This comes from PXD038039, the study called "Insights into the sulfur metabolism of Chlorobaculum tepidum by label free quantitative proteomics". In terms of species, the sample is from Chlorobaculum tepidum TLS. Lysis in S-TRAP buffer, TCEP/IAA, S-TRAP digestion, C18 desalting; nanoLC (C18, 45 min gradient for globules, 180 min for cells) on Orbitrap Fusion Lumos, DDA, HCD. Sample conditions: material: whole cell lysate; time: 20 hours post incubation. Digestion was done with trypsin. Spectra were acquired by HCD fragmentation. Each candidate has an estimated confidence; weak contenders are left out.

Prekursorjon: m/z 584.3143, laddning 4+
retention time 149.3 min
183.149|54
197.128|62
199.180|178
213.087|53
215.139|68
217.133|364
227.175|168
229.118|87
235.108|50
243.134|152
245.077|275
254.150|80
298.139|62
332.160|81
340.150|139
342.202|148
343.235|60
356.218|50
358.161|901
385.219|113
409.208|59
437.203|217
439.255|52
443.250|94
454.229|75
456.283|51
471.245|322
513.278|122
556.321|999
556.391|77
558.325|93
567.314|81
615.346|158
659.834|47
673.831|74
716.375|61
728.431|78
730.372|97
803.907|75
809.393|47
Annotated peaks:
615.35: y7
730.37: b14(2+)
558.33: y6
728.43: y8
803.91: b15(2+)
673.83: b13(2+)
Interpretation: AGMGDEKRPIGSFIFLGPTGVGK (confidence 0.60)